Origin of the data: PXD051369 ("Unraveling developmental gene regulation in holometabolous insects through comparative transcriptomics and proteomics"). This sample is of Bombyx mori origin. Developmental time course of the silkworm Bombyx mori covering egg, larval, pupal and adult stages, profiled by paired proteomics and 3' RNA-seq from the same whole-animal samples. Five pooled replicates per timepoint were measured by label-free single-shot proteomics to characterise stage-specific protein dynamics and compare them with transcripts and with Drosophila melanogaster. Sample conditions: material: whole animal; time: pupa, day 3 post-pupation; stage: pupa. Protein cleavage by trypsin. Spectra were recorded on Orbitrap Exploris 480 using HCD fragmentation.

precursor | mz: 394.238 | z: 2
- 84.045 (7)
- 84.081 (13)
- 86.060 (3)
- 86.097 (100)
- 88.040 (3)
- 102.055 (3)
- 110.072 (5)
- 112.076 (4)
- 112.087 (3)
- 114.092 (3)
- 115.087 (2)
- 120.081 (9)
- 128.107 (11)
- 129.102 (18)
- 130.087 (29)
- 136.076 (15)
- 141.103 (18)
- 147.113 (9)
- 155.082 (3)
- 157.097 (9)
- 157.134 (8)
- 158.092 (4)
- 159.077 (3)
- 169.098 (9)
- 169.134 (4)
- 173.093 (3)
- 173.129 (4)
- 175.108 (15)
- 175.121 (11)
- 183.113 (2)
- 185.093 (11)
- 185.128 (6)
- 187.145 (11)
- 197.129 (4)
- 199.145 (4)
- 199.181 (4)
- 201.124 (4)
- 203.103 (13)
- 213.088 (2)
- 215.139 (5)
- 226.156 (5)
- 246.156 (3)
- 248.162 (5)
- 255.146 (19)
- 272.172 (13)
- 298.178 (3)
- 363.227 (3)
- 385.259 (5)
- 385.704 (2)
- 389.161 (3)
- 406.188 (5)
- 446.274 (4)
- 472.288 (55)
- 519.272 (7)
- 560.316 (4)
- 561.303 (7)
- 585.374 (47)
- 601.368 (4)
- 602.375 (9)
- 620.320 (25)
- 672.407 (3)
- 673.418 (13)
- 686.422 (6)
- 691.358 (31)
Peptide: TTISIPR
P(correct): 99%
Other contenders: none found
Theoretical neutral mass: 786.4600 Da | Bonds covered: 6 of 6 | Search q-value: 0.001 | Measured neutral mass: 786.461 Da
Marked peaks:
- immonium L/I, 86.097
- immonium R-NH3, 112.087
- y1-NH3, 158.092
- internal IS-CO, 173.129
- a2, 175.108
- y1, 175.121
- internal IS-H2O, 183.113
- b2-H2O, 185.093
- internal TI-CO, 187.145
- internal TI-H2O, 197.129
- internal IS, 201.124
- b2, 203.103
- internal TI, 215.139
- y2-NH3, 255.146
- y2, 272.172
- b3-H2O, 298.178
- y3, 385.259
- y4, 472.288
- y5, 585.374
- y6, 686.422